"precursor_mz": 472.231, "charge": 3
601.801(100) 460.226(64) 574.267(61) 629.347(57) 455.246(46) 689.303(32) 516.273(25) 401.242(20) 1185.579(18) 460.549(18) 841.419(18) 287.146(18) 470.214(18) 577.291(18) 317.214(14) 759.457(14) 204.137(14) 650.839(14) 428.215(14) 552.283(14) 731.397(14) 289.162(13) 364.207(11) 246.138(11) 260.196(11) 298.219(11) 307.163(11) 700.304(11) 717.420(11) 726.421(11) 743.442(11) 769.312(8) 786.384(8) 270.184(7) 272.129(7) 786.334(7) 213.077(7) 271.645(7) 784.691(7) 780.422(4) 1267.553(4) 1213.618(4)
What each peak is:
289.162 → y2 +NR
460.226 → y4 +GN
574.267 → y5 +N
689.303 → y6 +D
786.334 → y7 +P
601.801 → y10^2 +FRI
629.347 → b5
841.419 → b7 +PD
769.312 → y7-NH3
1185.579 → y10-NH3
Top candidate: DPFRIPDNGNNR 99%
Molecular formula: C59H91N21O20 | Theoretical neutral mass: 1413.6749 Da | Share of listed intensity explained: 48% | Bond coverage: 6 of 11 | Stretches of unproven order: D1-P2, F3-I5, G9-N10, N11-R12

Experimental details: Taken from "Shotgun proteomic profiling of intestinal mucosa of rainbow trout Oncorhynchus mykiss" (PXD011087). The sample comes from Oncorhynchus mykiss. The sample: material: posterior intestinal mucosa; treatment: Yersinia ruckeri biotype 1 (CSF007-82) bath exposure; time: 3 days post exposure; extract: FASP tryptic digest. Proteins were proteolysed with trypsin. Data were collected on TripleTOF 5600.